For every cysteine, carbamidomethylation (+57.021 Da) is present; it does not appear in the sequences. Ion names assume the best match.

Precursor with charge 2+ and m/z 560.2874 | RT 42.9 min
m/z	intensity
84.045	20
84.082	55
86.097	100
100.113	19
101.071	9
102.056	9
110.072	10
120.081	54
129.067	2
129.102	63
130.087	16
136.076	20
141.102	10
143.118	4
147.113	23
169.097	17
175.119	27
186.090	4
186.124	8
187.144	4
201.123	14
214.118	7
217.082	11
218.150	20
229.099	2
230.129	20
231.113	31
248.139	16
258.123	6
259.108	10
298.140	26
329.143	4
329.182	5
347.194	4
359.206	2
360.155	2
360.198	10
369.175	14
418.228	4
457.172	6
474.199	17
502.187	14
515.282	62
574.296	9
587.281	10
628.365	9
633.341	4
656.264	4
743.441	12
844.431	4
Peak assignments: y(1)+ = 147.113 | y(2)+ = 218.150 | y(3)+ = 347.194 | y(4)+ = 418.228 | y(5)+ = 515.282 | y(6)+ = 628.365 | y(8)+ = 844.431 | y(1)-H2O+ = 129.102 | y(1)-NH3+ = 130.087 | y(2)-NH3+ = 201.123 | y(3)-H2O+ = 329.182 | b(2)-H2O+ = 258.123 | b(2)-NH3+ = 259.108 | b(3)-NH3+ = 360.155 | b(4)-H2O+ = 474.199 | b(5)-H2O+ = 587.281 | a(1)+ = 101.071 | a(2)+ = 248.139 | internal-PA-CO = 141.102 | internal-PA = 169.097 | internal-TD = 217.082 | internal-PAE = 298.140 | internal-PAEA = 369.175 | E-H2O immonium = 84.045 | K-NH3 immonium = 84.082 | L/I immonium = 86.097 | E immonium = 102.056 | F immonium = 120.081
Best hit: QFTDIPAEAK
Probability: 99%
Modified residues: none
Calculated monoisotopic mass: 1118.5608 Da
Bonds covered: 7 of 9
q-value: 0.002
Observed mass: 1118.560 Da

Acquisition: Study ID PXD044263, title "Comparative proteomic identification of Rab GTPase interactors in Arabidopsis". The sample was taken from Arabidopsis thaliana. Sample details: strain: Col-0; material: roots; treatment: naphthyl acetic acid; dose: 5 µM; time: 3 days after treatment (17 days growth); medium: 0.3x Murashige and Skoog, 1% sucrose, liquid; extract: anti-GFP co-immunoprecipitation of crosslinked microsomes. Cleaved with trypsin. Instrument | Q Exactive.